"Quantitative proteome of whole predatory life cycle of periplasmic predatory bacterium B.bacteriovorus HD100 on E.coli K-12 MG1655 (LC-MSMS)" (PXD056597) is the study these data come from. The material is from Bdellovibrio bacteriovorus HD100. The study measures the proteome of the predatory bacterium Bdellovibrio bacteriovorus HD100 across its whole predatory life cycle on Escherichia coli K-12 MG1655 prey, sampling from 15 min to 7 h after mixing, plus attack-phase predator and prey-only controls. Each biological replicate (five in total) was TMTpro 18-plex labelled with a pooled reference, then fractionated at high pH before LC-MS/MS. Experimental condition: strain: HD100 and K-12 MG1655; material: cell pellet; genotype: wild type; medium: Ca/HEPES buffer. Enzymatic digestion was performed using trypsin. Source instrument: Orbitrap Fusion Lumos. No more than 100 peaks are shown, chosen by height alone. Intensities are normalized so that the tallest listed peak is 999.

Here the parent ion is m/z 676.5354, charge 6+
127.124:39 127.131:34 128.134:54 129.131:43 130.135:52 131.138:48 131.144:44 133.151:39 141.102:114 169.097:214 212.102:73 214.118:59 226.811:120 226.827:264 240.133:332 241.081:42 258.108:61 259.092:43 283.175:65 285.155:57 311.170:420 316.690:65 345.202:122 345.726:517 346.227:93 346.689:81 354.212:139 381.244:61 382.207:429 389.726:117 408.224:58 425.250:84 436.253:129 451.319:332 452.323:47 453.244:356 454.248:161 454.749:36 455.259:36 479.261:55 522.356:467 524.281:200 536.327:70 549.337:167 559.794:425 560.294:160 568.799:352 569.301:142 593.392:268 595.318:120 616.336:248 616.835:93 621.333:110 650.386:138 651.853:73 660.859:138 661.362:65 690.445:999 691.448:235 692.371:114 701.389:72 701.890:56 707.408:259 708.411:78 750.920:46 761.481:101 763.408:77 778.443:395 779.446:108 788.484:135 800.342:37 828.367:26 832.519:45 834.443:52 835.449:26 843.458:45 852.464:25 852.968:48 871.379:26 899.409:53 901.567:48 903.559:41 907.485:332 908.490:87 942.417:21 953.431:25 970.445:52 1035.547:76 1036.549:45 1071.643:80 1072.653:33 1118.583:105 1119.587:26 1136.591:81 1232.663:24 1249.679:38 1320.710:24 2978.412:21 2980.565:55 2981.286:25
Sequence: (tmtpro)-MITGAEQTIAVVNAQEEEVAAAPAAAAAPAAAAPAAK(tmtpro), almost certain, 99%
Modified residues: a TMTpro tag on the N-terminus and a TMTpro tag on K37 | Chemical formula: C164[13C]14H295N43[15N]4O57S | Theoretical neutral mass: 4053.1702 Da | Error: -0.4 ppm | Matched intensity: 65% | Bonds covered: 18 of 36 | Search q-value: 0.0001 | Organism: Bdellovibrio bacteriovorus | Measured neutral mass: 4053.169 Da | Order taken from the database: V11-A28, P29-A30
Peak identities: 690.445: y4, 345.726: y4²⁺, 522.356: y2, 382.207: int. PAAAA, 311.170: int. AAAP, 778.443: b5, 453.244: int. PAAAAA, 240.133: int. AAP, 451.319: y1, 907.485: b6, 593.392: y3, 707.408: b4, 691.448: y4 iso1, 169.097: int. AP, 549.337: b2, 454.248: int. PAAAAA iso1, 650.386: b3, 436.253: b1, 141.102: int. AP-CO, 779.446: b5 iso1, 1118.583: b8-H2O, 761.481: y5, 346.227: y4²⁺ iso1, 908.490: b6 iso1, 1136.591: b8, 1071.643: y9, 708.411: b4 iso1, 1035.547: b7, 536.327: y9²⁺, 381.244: y5²⁺, 258.108: int. EQ, 214.118: int. VN, 285.155: int. VNA, 479.261: int. PAAAAP, 128.134: reporter, 130.135: reporter, 131.138: reporter, 452.323: y1 iso1, 1036.549: b7 iso1, 832.519: y6, 131.144: reporter, 259.092: int. EE, 129.131: reporter, 241.081: int. EE-H2O, 903.559: y7, 133.151: reporter, 127.124: reporter, 1249.679: b9, 127.131: reporter, 1072.653: y9 iso1, 1119.587: b8-H2O iso1, 1320.710: b10